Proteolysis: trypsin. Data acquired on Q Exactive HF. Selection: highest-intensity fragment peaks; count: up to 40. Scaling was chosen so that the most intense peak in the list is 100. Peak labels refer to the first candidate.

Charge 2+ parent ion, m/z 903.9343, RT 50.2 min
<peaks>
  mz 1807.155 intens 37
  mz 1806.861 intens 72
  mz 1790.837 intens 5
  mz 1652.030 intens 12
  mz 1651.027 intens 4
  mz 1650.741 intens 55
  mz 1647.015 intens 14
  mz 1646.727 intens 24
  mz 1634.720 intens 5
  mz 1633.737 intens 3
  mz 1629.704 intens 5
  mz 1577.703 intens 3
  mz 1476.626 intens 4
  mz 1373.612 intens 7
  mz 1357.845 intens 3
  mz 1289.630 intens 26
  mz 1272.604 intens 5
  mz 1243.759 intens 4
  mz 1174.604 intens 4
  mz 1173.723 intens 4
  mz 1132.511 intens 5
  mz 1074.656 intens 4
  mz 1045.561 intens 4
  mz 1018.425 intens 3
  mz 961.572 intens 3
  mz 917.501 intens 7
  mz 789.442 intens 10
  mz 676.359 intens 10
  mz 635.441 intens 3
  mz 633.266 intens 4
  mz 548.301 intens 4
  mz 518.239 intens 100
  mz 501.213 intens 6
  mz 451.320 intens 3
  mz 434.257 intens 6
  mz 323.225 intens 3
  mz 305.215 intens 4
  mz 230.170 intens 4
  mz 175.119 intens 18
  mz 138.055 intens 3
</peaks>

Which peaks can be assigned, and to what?
  175.119 y1+
  518.239 y4+
  633.266 y5+
  1018.425 y8+
  1373.612 y11+
  434.257 b1+
  548.301 b2+
  676.359 b3+
  789.442 b4+
  917.501 b5+
  1045.561 b6+
  1174.604 b7+
  1289.630 b8+
  501.213 y4-NH3+
  1272.604 b8-NH3+
  1806.861 p+
  305.215 intact tag

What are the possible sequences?
(+304.21)-ENQLQQEDPMDR
Match probability: 0.99
Other possibilities: none close

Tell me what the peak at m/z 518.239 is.
m/z 518.239 is due to y4+, that is, the last 4 residues (PMDR), charge 1+.

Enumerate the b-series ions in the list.
b1, b2, b3, b4, b5, b6, b7 and b8.

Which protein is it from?
RAB GTPase activating protein 1-like (Rabgap1l, A0A8I6AXS5), residues 798 to 809.

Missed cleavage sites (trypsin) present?
None present.